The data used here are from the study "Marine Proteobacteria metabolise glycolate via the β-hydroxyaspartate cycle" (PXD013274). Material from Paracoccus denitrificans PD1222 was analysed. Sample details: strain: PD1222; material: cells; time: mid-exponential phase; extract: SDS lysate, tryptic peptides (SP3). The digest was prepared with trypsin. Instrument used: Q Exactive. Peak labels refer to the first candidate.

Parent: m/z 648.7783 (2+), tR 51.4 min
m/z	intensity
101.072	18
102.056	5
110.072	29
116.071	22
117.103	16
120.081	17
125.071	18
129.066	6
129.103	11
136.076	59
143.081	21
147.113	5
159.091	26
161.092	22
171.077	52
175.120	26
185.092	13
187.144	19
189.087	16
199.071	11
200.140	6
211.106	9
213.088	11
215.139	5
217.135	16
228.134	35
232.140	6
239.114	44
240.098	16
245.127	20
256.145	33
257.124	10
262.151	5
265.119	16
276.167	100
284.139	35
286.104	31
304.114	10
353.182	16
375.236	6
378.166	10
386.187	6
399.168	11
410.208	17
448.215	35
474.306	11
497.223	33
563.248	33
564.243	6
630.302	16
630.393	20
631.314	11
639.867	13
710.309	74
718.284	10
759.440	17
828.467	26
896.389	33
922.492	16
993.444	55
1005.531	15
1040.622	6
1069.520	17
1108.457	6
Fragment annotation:
m/z 175.120: y1 +R
m/z 276.167: y2 +T
m/z 448.215: y4 +GD
m/z 563.248: y5 +D
m/z 710.309: y6 +F
m/z 896.389: y7 +W
m/z 993.444: y8 +P
m/z 497.223: y8^2
m/z 189.087: b2 +ST
m/z 304.114: b3 +D
m/z 171.077: b2-H2O
m/z 286.104: b3-H2O
m/z 161.092: a2
m/z 185.092: int DP-CO
m/z 213.088: int DP
m/z 256.145: int PW-CO
m/z 284.139: int PW
m/z 399.168: int DPW
m/z 718.284: int PWFDGD
m/z 120.081: immonium F
m/z 159.091: immonium W
Potential peptides:
  STDPWFDGDTR (confidence 0.99)
Mods: none | Chemical formula: C56H77N15O21 | Share of listed intensity explained: 50% | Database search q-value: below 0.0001 | From protein: Tetracyclin repressor-like C-terminal domain-containing protein (Pden_4026, A1B998) | Residues: 172-182
Another precursor seems to contribute: VQM[Oxidation]YEGVVISR (2+, m/z 648.83): b2 228.134, y2 262.151, y3 375.236, y4 474.306, y6 630.393, y7 759.440